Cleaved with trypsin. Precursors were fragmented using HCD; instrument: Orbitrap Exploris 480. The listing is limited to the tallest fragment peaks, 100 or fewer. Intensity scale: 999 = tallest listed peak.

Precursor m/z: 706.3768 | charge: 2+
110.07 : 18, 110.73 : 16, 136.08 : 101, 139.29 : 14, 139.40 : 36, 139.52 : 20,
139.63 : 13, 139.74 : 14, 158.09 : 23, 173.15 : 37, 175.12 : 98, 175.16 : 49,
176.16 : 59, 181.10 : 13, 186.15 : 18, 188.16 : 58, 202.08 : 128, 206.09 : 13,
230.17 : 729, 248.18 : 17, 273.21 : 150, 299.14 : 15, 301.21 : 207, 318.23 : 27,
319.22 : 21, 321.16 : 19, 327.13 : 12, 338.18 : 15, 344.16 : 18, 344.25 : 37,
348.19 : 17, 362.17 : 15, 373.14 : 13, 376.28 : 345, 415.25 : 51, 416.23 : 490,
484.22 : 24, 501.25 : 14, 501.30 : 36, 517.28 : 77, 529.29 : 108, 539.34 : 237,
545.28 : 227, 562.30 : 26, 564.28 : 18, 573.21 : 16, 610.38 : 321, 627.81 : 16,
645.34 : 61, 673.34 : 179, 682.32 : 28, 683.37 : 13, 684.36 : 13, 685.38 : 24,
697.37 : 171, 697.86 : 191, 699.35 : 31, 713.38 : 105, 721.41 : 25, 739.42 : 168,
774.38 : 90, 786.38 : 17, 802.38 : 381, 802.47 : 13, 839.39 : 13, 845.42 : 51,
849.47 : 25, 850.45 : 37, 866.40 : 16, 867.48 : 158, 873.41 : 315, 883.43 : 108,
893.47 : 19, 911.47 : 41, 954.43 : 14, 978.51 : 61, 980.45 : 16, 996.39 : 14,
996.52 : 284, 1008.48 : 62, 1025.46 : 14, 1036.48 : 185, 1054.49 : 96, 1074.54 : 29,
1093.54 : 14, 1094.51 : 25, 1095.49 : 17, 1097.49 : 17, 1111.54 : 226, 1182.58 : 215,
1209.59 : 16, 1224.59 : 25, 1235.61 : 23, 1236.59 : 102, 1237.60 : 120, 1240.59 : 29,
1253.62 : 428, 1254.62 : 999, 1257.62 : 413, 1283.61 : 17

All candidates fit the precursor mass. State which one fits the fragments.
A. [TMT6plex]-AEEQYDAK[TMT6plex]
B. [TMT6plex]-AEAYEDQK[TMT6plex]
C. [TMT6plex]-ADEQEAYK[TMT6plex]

[TMT6plex]-ADEQEAYK[TMT6plex] (C). Matching b and y ions: 4 for A, 5 for B and 14 for C.

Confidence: confident, 99%
Peaks accounted for: y1 at 376.28, y2 at 539.34, y3 at 610.38, y4 at 739.42, y5 at 867.48, y6 at 996.52, y7 at 1111.54, b1 at 301.21, b2 at 416.23, b3 at 545.28, b4 at 673.34, b5 at 802.38, b6 at 873.41, b7 at 1036.48, y4-18 at 721.41, y5-18 at 849.47, y5-17 at 850.45, y6-18 at 978.51, y7-18 at 1093.54, y7-17 at 1094.51, a1 at 273.21, a3 at 517.28, a4 at 645.34, a5 at 774.38, a6 at 845.42, a7 at 1008.48, precursor-18^2+ at 697.37, precursor-17^2+ at 697.86, int(DEQ) at 373.14, Y immonium at 136.08, intact tag at 230.17